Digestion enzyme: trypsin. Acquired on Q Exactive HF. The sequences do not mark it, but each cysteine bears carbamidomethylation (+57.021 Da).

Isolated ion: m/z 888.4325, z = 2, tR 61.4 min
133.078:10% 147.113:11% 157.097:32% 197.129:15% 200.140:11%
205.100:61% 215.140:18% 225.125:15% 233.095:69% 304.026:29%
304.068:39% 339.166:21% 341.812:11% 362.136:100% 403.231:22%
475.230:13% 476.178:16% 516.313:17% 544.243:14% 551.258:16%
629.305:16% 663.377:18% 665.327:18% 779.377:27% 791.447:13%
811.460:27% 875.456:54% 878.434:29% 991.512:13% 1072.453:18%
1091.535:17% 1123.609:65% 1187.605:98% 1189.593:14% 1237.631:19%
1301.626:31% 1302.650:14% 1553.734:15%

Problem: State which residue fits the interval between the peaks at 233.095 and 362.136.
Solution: Here the gap is 129.041, a match for glutamate (E) with its residue mass of 129.043.

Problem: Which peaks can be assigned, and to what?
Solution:
y1: 147.113
y5: 665.327
y7: 875.456
y10: 1187.605
y11: 1301.626
b2: 233.095
b3: 362.136
b4: 475.230
y7-CH4SO: 811.460
a2: 205.100

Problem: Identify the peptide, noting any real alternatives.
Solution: TMEINPTNPIM(+15.99)EELK (99%)

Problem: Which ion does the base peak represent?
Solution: m/z 362.136 is b3: the first 3 residues (TME), charge 1+.

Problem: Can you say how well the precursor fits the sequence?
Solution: The m/z should be 888.4313 in theory, so the error is +1.3 ppm.

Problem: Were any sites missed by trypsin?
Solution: None.